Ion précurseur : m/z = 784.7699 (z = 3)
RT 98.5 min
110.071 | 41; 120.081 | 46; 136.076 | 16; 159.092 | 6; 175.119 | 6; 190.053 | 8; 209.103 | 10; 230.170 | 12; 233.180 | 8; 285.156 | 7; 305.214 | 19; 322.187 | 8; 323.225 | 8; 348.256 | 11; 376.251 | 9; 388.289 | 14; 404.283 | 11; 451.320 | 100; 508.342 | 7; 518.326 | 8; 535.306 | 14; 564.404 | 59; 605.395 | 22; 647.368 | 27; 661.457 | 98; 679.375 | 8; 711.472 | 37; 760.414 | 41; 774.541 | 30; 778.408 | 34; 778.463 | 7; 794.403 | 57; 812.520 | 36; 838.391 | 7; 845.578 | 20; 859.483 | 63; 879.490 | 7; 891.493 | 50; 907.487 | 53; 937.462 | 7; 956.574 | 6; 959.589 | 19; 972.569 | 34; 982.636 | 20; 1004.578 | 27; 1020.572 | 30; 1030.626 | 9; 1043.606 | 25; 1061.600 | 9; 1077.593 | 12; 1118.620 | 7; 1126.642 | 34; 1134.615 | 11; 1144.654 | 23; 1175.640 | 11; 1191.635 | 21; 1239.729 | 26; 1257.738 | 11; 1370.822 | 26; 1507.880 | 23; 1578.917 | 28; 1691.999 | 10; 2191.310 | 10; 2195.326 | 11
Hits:
1) [+304.2071]-VNEM[+15.9949]IIGGGMAFTFLK[+304.2071]	likely, 80%
2) [+304.2071]-VNEMIIGGGM[+15.9949]AFTFLK[+304.2071]	long shot, 20%
Same sequence; the site is what is uncertain.
Neutral mass: 2351.288 Da
Peak identities for the leading candidate:
110.071 | 41 = ?; 120.081 | 46 = Imm-F; 136.076 | 16 = ?; 159.092 | 6 = ?; 175.119 | 6 = ?; 190.053 | 8 = ?; 209.103 | 10 = ?; 230.170 | 12 = ?; 233.180 | 8 = ?; 285.156 | 7 = int IGGG; 305.214 | 19 = cleaved tag; 322.187 | 8 = ?; 323.225 | 8 = ?; 348.256 | 11 = ?; 376.251 | 9 = ?; 388.289 | 14 = ?; 404.283 | 11 = b1; 451.320 | 100 = y1; 508.342 | 7 = ?; 518.326 | 8 = b2; 535.306 | 14 = ?; 564.404 | 59 = y2; 605.395 | 22 = ?; 647.368 | 27 = b3; 661.457 | 98 = ?; 679.375 | 8 = ?; 711.472 | 37 = y3; 760.414 | 41 = ?; 774.541 | 30 = ?; 778.408 | 34 = ?; 778.463 | 7 = ?; 794.403 | 57 = b4; 812.520 | 36 = y4; 838.391 | 7 = ?; 845.578 | 20 = ?; 859.483 | 63 = ?; 879.490 | 7 = a5; 891.493 | 50 = ?; 907.487 | 53 = b5; 937.462 | 7 = ?; 956.574 | 6 = b6-CH4SO; 959.589 | 19 = y5; 972.569 | 34 = ?; 982.636 | 20 = ?; 1004.578 | 27 = ?; 1020.572 | 30 = b6; 1030.626 | 9 = y6; 1043.606 | 25 = ?; 1061.600 | 9 = ?; 1077.593 | 12 = b7; 1118.620 | 7 = ?; 1126.642 | 34 = ?; 1134.615 | 11 = b8; 1144.654 | 23 = ?; 1175.640 | 11 = ?; 1191.635 | 21 = b9; 1239.729 | 26 = ?; 1257.738 | 11 = ?; 1370.822 | 26 = ?; 1507.880 | 23 = ?; 1578.917 | 28 = ?; 1691.999 | 10 = ?; 2191.310 | 10 = ?; 2195.326 | 11 = ?

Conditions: The sample was obtained from Rattus norvegicus. The sample: material: hippocampus; time: aged (70 weeks old at start); tmt mix: ethanol gavage and water gavage rats; fraction: 22. The peptides come from proteins digested with trypsin. Data were collected on Q Exactive HF.